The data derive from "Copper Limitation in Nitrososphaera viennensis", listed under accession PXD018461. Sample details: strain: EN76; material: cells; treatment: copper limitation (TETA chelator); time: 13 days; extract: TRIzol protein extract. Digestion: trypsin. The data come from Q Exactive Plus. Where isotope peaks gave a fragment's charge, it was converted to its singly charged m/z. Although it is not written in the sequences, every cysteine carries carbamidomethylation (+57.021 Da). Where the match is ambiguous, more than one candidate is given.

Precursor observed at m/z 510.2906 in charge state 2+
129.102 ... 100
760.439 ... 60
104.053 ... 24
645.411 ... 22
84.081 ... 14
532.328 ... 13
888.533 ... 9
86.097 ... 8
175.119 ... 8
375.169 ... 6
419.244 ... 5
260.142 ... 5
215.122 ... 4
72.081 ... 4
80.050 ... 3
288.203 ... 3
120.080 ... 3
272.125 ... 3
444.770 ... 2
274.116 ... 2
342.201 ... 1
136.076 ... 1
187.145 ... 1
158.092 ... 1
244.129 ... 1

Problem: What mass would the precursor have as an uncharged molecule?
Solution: 1018.567 Da; that is (m/z − 1.00728) times 2.

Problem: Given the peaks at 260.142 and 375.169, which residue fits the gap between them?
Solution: The distance between the peaks is 115.027, which fits the residue mass of aspartate (D), 115.027.

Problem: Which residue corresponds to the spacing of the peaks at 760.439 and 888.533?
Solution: The separation is 128.094, consistent with lysine (K) at residue mass 128.095.

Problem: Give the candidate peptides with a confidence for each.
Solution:
#1 MKDILMLR (prob. 0.99)

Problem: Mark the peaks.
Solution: y1 = 175.119; y2 = 288.203; y3 = 419.244; y4 = 532.328; y5 = 645.411; y6 = 760.439; y7 = 888.533; y7^2+ = 444.770; b2 = 260.142; b3 = 375.169; y1-17 = 158.092; internal KD = 244.129; internal DIL = 342.201; Imm-K-17 = 84.081; Imm-L/I = 86.097; Imm-M = 104.053

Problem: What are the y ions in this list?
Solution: y1, y2, y3, y4, y5, y6 and y7.